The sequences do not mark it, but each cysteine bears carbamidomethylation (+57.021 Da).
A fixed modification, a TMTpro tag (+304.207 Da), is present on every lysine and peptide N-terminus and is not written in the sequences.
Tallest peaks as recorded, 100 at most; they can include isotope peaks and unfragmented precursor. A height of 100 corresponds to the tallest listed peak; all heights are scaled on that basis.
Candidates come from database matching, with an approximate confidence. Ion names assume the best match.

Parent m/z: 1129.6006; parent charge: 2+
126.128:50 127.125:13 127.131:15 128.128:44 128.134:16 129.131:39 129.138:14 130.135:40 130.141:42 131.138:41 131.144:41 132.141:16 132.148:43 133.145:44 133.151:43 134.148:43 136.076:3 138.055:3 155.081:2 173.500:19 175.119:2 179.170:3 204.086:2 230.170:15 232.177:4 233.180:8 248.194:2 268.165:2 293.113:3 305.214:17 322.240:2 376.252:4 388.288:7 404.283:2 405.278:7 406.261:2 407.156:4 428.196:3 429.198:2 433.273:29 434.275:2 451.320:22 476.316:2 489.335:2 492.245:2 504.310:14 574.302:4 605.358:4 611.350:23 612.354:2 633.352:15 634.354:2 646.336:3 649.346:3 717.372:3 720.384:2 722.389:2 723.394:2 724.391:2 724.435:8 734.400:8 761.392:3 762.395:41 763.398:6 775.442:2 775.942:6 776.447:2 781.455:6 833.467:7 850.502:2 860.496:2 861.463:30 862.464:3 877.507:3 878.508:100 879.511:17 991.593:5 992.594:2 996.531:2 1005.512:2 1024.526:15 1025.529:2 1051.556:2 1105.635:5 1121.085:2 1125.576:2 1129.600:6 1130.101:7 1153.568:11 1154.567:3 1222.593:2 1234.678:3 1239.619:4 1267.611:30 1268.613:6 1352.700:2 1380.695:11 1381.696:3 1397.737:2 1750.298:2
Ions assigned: y1 = 451.320 | y2 = 611.350 | y3 = 724.435 | y4 = 781.455 | y5 = 878.508 | y6 = 991.593 | y7 = 1105.635 | y8 = 1234.678 | y9 = 1397.737 | b1 = 433.273 | b2 = 504.310 | b3 = 633.352 | b4 = 762.395 | b5 = 861.463 | b6 = 1024.526 | b7 = 1153.568 | b8 = 1267.611 | b9 = 1380.695 | a1 = 405.278 | a2 = 476.316 | a3 = 605.358 | a4 = 734.400 | a5 = 833.467 | a6 = 996.531 | a7 = 1125.576 | a8 = 1239.619 | a9 = 1352.700 | precursor-NH3(2+) = 1121.085 | precursor(2+) = 1129.600 | internal-PG = 155.081 | internal-IPG = 268.165 | internal-YE = 293.113 | internal-YEN = 407.156 | internal-PGLC = 428.196 | internal-AEEV = 429.198 | imm Y = 136.076 | intact tag = 305.214 | reporter ion = 126.128 | reporter ion = 127.125 | reporter ion = 127.131 | reporter ion = 128.128 | reporter ion = 128.134 | reporter ion = 129.131 | reporter ion = 129.138 | reporter ion = 130.135 | reporter ion = 130.141 | reporter ion = 131.138 | reporter ion = 131.144 | reporter ion = 132.141 | reporter ion = 132.148 | reporter ion = 133.145 | reporter ion = 133.151 | reporter ion = 134.148 | b1 isotope = 434.275 | y2 isotope = 612.354 | b3 isotope = 634.354 | b4 isotope = 763.398 | b5 isotope = 862.464 | y5 isotope = 879.511 | y6 isotope = 992.594 | b6 isotope = 1025.529 | precursor(2+) isotope = 1130.101 | b7 isotope = 1154.567 | b8 isotope = 1268.613 | b9 isotope = 1381.696
Candidate sequences: {"QAEEVYENIPGLCK": "99%"}
Formula: C87[13C]14H162N20[15N]4O31S
Calculated mass: 2257.1910 Da
Precursor error: -1.9 ppm
Matched intensity: 89%
Source protein: Ran-binding protein 6 (Ranbp6, D4A634)
Residues: 36-49
Measured neutral mass: 2257.187 Da
Residues whose order the peaks leave open: none

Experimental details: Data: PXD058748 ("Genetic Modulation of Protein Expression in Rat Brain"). Sample: Rattus norvegicus. Experimental condition: material: whole brain. Enzymatic digestion was performed using trypsin. Setup: Orbitrap Fusion, HCD.